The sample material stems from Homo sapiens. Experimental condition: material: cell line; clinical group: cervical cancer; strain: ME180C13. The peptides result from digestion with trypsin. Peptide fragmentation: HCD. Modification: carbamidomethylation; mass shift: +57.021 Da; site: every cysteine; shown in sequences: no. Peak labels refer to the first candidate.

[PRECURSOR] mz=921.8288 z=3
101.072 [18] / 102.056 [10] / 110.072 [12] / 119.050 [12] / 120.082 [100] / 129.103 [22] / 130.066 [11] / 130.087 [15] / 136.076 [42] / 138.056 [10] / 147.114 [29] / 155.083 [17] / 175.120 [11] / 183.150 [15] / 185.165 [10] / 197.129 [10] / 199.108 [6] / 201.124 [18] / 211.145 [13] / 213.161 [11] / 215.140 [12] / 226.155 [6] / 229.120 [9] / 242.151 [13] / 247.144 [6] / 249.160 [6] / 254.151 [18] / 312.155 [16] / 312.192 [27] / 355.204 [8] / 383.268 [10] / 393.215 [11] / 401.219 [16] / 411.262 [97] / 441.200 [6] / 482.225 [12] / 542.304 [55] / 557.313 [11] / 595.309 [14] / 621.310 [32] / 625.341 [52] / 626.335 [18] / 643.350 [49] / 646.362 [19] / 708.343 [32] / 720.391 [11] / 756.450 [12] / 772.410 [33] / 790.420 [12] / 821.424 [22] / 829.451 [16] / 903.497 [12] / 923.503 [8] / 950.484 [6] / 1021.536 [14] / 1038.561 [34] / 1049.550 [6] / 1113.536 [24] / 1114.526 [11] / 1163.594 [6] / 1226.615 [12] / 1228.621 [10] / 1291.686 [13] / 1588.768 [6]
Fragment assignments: y1 +K (147.114) | y3 +M[+15.9949]V (393.215) | y5 +PM (621.310) | y6 +S (708.343) | y7 +L (821.424) | y8 +E (950.484) | y9 +Y (1113.536) | y10 +L (1226.615) | b11 (1038.561) | b14 +PGV (1291.686) | y1-H2O (129.103) | y1-NH3 (130.087) | y5-CH4SO (557.313) | b11-NH3 (1021.536) | int. PGV (254.151) | int. PGVF (401.219) | Imm-Q (101.072) | Imm-E (102.056) | Imm-F (120.082) | Imm-Y (136.076)
Proposed peptide: VANGLLGDQGLPGVFVLYELSPMM[+15.9949]VK
Confidence: favoured, 75%
Next best: VANGLLGDQGLPGVFVLYELSPM[+15.9949]MVK (outside chance, 15%)
Same sequence; the site is what is uncertain.
Protein's organism: Homo sapiens